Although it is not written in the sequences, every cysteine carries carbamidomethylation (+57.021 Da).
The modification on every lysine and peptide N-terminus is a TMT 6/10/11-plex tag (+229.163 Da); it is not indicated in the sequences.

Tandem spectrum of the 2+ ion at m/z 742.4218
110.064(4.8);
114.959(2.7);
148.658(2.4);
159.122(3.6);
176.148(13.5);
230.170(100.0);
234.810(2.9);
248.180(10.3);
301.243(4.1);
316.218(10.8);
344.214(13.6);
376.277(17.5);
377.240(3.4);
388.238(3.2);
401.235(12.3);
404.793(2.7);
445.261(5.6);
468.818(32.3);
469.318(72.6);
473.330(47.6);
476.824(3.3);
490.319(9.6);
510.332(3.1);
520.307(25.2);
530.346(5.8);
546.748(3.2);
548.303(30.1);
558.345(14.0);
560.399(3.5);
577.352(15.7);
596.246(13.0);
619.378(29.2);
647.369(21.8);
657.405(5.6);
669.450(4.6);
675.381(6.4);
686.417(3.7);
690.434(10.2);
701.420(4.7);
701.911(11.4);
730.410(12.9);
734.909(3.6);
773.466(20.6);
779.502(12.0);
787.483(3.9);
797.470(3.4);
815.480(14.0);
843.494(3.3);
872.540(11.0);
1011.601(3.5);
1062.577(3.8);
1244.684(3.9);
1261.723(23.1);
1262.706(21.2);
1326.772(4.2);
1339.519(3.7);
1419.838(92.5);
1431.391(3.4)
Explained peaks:
376.277	y1+
490.319	y2+
577.352	y3+
690.434	y4+
344.214	b1+
401.235	b2+
548.303	b3+
647.369	b4+
872.540	y6-CH4SO+
730.410	b5-CH4SO+
843.494	b6-CH4SO+
316.218	a1+
520.307	a3+
619.378	a4+
230.170	tag ion
Best match: NGFVM(ox)LSNK (99%)
PTMs: oxidation on M5
Elemental formula: C60[13C]8H112N14[15N]2O18S
Theoretical neutral mass: 1482.8270 Da
Precursor mass error: +1.4 ppm
Share of listed intensity explained: 39%
Bond coverage: 8 of 8
Species: Homo sapiens
Measured neutral mass: 1482.829 Da
Stretches of unproven order: none

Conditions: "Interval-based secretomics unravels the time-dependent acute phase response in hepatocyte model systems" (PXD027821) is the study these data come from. The sample is from Homo sapiens. Sample details: material: secretome (cell culture supernatant). Protein digestion was performed with trypsin. Instrument = Q Exactive.